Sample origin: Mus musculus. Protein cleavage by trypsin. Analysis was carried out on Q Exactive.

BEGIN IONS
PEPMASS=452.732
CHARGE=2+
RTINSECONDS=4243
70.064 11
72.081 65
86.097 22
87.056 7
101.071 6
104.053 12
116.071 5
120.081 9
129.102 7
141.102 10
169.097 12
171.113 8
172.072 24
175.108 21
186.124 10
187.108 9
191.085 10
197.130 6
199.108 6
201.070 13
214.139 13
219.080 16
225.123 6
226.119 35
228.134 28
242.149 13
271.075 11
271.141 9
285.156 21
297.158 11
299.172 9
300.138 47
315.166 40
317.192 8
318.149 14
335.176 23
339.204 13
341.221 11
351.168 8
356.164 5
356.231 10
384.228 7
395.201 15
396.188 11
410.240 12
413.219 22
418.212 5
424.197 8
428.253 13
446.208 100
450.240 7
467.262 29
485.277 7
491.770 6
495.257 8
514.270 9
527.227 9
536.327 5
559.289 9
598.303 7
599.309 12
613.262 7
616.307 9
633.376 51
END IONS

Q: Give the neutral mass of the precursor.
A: In daltons, 903.449, from (m/z − 1.00728) × 2.

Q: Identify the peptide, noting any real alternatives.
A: MSVQLGNVG
P(correct): 0.99

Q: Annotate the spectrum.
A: Imm-V at 72.081; Imm-L/I at 86.097; Imm-N at 87.056; Imm-Q at 101.071; Imm-M at 104.053; y2 at 175.108; a2 at 191.085; b2-H2O at 201.070; b2 at 219.080; y3-H2O at 271.141; int LGN at 285.156; int SVQ-H2O at 297.158; int QLG at 299.172; b3-H2O at 300.138; int SVQ at 315.166; b3 at 318.149; a4 at 418.212; int SVQL at 428.253; b4 at 446.208; b5 at 559.289; b6-H2O at 598.303; b6 at 616.307

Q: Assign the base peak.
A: m/z 446.208 represents b4, namely the first 4 residues (MSVQ), charge 1+.

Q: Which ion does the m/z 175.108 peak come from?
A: The peak at m/z 175.108 comes from y2, that is, the last 2 residues (VG), charge 1+.

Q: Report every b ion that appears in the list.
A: b2, b3, b4, b5 and b6.

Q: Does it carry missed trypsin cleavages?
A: Count: 0.